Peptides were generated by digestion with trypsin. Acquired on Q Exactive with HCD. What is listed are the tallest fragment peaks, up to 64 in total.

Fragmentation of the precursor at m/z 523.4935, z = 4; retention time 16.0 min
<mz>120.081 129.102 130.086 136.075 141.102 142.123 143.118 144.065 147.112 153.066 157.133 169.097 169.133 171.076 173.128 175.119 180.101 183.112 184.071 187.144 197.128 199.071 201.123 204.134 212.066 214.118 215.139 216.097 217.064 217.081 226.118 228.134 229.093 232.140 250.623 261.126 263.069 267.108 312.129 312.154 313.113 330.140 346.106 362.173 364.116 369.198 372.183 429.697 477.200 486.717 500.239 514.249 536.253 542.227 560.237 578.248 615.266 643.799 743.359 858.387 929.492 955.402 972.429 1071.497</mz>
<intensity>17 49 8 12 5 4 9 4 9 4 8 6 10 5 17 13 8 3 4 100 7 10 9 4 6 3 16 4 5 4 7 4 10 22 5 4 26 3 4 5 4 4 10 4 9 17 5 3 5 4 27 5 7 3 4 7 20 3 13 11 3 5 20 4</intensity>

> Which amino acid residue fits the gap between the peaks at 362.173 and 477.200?
A gap of 115.027 fits aspartate (D), residue mass 115.027.

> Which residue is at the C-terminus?
Arginine, i.e. R.

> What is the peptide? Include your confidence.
{"TLM(+15.99)DTINNTVNDKDMHGR": "very strong, 99%"}

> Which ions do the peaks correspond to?
y1 175.119; y2 232.140; y3 369.198; y4 500.239; y4^2+ 250.623; y5 615.266; y6 743.359; y6^2+ 372.183; y7 858.387; y7^2+ 429.697; y8 972.429; y8^2+ 486.717; y9 1071.497; y9^2+ 536.253; y11^2+ 643.799; b2 215.139; b3 362.173; b4 477.200; b5 578.248; y8-17 955.402; b2-18 197.128; b5-64 514.249; b5-18 560.237; a2 187.144; internal TV-28 173.128; internal TV-18 183.112; internal DT-18 199.071; internal TV 201.123; internal VN 214.118; internal NT 216.097; internal DT 217.081; internal IN 228.134; internal NN 229.093; internal LM(+15.99) 261.126; internal M(+15.99)D 263.069; internal NNT-18 312.129; internal NNT 330.140; internal M(+15.99)DT-18 346.106; internal M(+15.99)DT 364.116